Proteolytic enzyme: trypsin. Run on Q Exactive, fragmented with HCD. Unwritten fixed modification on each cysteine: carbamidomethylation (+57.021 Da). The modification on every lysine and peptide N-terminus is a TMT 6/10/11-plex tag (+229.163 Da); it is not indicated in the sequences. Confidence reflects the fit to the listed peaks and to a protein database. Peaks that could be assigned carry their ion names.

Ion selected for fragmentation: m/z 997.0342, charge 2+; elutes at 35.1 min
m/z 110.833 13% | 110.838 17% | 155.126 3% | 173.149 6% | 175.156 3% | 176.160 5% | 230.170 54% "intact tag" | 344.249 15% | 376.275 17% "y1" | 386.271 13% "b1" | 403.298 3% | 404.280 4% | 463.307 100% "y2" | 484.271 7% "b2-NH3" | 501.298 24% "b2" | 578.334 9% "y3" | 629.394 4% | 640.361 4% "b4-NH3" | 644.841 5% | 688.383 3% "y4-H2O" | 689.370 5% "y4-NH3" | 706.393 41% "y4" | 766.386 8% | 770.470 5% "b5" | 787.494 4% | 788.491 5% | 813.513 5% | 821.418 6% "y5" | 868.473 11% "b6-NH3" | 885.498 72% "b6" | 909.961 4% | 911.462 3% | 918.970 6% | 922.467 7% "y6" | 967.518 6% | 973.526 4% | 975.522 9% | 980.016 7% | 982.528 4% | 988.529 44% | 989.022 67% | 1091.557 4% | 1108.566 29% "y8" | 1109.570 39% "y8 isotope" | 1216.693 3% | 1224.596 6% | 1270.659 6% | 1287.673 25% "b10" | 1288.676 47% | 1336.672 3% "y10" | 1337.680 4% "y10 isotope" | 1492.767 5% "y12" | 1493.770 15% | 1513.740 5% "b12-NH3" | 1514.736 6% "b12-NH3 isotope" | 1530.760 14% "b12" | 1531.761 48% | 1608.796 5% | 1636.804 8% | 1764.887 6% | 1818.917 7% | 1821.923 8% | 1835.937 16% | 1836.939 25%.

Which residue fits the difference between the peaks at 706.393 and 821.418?
The separation is 115.025, consistent with aspartate (D) at residue mass 115.027.

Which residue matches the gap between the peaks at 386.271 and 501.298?
Peak-to-peak difference 115.027; matches aspartate (D), residue mass 115.027.

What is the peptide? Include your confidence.
RDGVLDSVTDQDSK (99%)

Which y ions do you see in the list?
y1, y2, y3, y4, y5, y6, y8, y10 and y12.

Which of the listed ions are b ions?
b1, b2, b5, b6, b10 and b12.

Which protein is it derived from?
Ig kappa chain C region, A allele (P01836), residues 48 to 61 (not unique: other genes encoding it, 5).

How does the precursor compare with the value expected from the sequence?
The theoretical value, m/z 997.0337, yields a relative error of +0.5 ppm.